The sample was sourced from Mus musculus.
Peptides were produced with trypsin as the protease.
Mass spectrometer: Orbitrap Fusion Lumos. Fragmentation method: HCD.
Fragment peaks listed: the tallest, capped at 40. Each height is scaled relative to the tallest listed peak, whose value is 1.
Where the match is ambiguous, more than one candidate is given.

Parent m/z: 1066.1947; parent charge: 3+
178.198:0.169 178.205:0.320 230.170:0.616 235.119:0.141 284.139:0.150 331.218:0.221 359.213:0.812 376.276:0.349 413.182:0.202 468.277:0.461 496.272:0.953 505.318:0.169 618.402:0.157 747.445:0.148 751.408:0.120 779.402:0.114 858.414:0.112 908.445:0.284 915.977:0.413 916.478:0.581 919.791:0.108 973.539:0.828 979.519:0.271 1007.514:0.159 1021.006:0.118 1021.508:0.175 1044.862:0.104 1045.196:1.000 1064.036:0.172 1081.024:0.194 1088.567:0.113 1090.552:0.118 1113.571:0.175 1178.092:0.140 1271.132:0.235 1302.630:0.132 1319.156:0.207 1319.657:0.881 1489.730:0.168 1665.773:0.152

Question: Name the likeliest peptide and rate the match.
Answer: (+229.16)-EHPWEVM(+15.99)PDLYFYRDPEEIEK(+229.16) - near certain, 99%

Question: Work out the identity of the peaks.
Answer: 496.272 = b2, 973.539 = y6, 359.213 = b1, 230.170 = tag ion, 916.478 = y12++ 13C, 468.277 = a2, 915.977 = y12++, 376.276 = y1, 908.445 = b5, 979.519 = a6, 331.218 = a1, 413.182 = int. PWE, 505.318 = y2, 1007.514 = b6, 618.402 = y3, 284.139 = int. PW, 747.445 = y4, 235.119 = int. HP, 1302.630 = y18++, 751.408 = a4, 1090.552 = b7-CH4SO, 779.402 = b4, 1088.567 = y7, 1044.862 = parent-CH4SO+++

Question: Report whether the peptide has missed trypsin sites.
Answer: Yes, 1: after R14.